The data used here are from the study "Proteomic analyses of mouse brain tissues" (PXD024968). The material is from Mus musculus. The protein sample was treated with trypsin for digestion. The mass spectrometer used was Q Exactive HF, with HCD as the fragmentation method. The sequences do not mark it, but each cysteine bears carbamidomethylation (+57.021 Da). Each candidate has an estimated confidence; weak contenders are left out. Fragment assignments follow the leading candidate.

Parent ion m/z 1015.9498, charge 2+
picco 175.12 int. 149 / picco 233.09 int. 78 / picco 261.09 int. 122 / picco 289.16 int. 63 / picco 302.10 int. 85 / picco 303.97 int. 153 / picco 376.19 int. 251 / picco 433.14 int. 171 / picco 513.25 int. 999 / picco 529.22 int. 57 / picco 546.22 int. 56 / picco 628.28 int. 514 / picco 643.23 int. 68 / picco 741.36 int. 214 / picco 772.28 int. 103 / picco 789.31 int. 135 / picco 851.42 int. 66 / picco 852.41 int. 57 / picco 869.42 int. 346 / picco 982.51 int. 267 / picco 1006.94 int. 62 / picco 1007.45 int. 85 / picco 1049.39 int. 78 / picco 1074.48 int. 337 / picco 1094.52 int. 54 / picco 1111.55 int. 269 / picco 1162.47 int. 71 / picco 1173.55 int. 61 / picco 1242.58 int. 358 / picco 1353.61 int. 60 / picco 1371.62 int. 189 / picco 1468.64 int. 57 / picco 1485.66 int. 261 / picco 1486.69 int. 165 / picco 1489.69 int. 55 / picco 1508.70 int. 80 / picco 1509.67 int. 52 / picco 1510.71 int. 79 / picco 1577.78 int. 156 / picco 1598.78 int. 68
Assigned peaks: y1 175.12, y2 289.16, y3 376.19, y4 513.25, y5 628.28, y6 741.36, y7 869.42, y8 982.51, y9 1111.55, y10 1242.58, y11 1371.62, y12 1485.66, y13 1598.78, b2 261.09, b4 433.14, b5 546.22, b7 789.31, b9 1049.39, b10 1162.47, y7-H2O 851.42, y7-NH3 852.41, y9-NH3 1094.52, y11-H2O 1353.61, y12-NH3 1468.64, b6-NH3 643.23, b7-NH3 772.28, a2 233.09, parent-H2O(2+) 1006.94, parent-NH3(2+) 1007.45, internal-EGD 302.10
Possible peptides:
1. MEGDLNEMEIQLN[+0.9840]HSNR (high, 99%)
Mods: deamidation on N13 | Elemental formula: C81H131N25O32S2 | Theoretical neutral mass: 2029.8833 Da | Precursor error: +0.8 ppm | Neutral mass: 2029.885 Da | Order not fixed by the main ion series: M1-E2, G3-D4